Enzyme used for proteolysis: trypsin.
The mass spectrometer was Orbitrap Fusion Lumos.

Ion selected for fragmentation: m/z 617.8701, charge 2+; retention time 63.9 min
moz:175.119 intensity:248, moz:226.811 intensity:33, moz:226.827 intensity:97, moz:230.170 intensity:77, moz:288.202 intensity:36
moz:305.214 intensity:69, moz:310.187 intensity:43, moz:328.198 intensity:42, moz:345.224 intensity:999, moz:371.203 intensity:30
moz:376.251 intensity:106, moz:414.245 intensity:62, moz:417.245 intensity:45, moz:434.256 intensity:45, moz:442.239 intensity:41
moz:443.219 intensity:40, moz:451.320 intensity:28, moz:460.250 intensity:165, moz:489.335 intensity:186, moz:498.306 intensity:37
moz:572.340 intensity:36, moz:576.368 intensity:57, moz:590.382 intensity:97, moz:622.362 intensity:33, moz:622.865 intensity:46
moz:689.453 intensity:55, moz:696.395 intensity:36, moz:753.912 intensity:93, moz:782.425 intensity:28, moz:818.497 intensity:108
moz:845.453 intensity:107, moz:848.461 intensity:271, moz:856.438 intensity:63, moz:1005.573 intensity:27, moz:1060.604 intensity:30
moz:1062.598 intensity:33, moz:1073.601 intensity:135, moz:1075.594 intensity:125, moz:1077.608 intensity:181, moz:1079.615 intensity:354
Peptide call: [TMTpro]-SLALEIER
Match probability: 90%
Mods: a TMTpro tag on the N-terminus
Monoisotopic mass: 1233.7253 Da
Error: +0.2 ppm
Share of listed intensity explained: 13%
Cleavages seen: 4 of 7
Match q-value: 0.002
Neutral mass: 1233.726 Da
Peaks accounted for:
- y1, 175.119
- intact tag, 305.214
- y3, 417.245
- b3, 576.368
- b4, 689.453
- b5, 818.497